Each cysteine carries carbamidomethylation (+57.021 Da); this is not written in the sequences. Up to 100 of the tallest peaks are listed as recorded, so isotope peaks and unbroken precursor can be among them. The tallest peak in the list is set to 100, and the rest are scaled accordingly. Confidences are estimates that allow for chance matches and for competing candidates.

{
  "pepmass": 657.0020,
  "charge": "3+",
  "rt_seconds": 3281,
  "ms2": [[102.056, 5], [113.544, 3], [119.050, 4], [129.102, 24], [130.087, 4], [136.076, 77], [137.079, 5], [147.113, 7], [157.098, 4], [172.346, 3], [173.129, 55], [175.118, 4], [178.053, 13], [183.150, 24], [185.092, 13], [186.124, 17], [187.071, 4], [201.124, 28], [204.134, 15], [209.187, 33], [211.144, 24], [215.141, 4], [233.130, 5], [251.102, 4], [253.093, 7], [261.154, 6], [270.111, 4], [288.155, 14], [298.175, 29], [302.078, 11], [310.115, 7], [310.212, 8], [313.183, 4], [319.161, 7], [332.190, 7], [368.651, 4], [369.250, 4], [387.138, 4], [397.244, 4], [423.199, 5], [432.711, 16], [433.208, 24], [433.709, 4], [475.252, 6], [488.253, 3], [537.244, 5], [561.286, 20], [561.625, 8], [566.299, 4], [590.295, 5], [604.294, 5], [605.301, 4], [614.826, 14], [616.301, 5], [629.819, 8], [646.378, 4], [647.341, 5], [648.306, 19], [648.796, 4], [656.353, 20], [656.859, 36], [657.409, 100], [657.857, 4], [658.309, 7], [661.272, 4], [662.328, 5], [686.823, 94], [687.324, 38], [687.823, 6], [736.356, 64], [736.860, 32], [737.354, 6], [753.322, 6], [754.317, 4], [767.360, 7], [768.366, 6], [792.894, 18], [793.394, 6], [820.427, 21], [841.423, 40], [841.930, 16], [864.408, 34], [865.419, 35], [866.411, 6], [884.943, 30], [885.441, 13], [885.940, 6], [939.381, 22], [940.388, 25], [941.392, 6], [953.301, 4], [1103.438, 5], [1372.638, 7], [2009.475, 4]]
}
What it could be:
#1 SISPLVGGGGGGRPDMAQAGGK	0.90
Mods: none; Molecular formula: C81H137N27O28S; Calculated monoisotopic mass: 1967.9847 Da; Error: -0.3 ppm; Source protein: Alanine--tRNA ligase (alaS, A0A3Q8CX99); Position in protein: 841-862; Measured neutral mass: 1967.984 Da; Residues whose order the peaks leave open: S1-I2, G7-D15, M16-Q18
Ion assignments: 686.823 [y16²⁺], 736.356 [y17²⁺], 173.129 [a2], 841.423 [y19²⁺], 687.324 [y16²⁺ 13C], 736.860 [y17²⁺ 13C], 884.943 [y20²⁺], 298.175 [internal ISP], 201.124 [b2], 129.102 [y1-H2O], 561.286 [y19³⁺], 792.894 [y18²⁺], 186.124 [y2-H2O], 841.930 [y19²⁺ 13C], 204.134 [y2], 288.155 [b3], 885.441 [y20²⁺ 13C], 310.212 [internal PLV], 561.625 [y19³⁺ 13C], 147.113 [y1], 332.190 [y4], 1372.638 [y16], 261.154 [y3], 885.940 [y20²⁺ 13C2], 687.823 [y16²⁺ 13C2], 793.394 [y18²⁺ 13C], 662.328 [y7], 590.295 [y20³⁺], 397.244 [internal SPLV], 130.087 [y1-NH3]

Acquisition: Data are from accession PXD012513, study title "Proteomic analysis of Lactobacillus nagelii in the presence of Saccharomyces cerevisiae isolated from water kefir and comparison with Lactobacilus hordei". Sample details: organism: Liquorilactobacillus hordei; strain: TMW 1.1822; material: whole culture cells; treatment: none (single culture); time: 10 hour; medium: water kefir medium. Proteolytic enzyme: trypsin. Acquisition details: instrument Q Exactive HF, fragmentation HCD.